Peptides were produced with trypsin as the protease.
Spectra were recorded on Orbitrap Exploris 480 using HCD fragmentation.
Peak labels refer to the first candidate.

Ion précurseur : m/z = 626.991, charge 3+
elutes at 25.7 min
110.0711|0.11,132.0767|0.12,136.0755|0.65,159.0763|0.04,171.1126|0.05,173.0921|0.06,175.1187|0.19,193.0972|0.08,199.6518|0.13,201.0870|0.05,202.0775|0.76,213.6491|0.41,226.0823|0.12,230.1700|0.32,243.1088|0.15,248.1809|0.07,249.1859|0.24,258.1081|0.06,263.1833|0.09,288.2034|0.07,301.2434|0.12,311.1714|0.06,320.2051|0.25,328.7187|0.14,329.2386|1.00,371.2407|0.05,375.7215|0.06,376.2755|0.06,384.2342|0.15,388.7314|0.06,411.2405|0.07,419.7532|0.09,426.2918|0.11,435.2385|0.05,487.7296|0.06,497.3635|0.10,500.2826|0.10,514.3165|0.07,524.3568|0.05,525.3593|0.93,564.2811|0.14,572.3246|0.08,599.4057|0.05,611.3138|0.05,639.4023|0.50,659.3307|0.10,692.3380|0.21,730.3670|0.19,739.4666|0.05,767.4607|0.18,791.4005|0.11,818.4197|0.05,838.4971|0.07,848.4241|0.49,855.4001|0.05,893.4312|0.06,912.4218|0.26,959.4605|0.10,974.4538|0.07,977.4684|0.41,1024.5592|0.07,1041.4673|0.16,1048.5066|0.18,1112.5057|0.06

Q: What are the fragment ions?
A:
y1: 175.1187
y2: 288.2034
y3: 435.2385
y4: 564.2811
y5: 692.3380
y6: 855.4001
y7: 912.4218
y8: 1041.4673
y9: 1112.5057
b1: 329.2386
b2: 426.2918
b3: 525.3593
b4: 639.4023
b5: 767.4607
b6: 838.4971
b8: 1024.5592
y3-CH4SO: 371.2407
y4-CH4SO: 500.2826
y6-CH4SO: 791.4005
y7-CH4SO: 848.4241
y8-CH4SO: 977.4684
y9-CH4SO: 1048.5066
a1: 301.2434
a3: 497.3635
a5: 739.4666
internal AE-CO: 173.0921
internal AE: 201.0870
internal NQ: 243.1088
internal QE: 258.1081
internal PVN: 311.1714
Imm-Y: 136.0755
intact tag: 230.1700

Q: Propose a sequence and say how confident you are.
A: [+229.1629]-VPVNQAEGYQEM[+15.9949]IR [99%]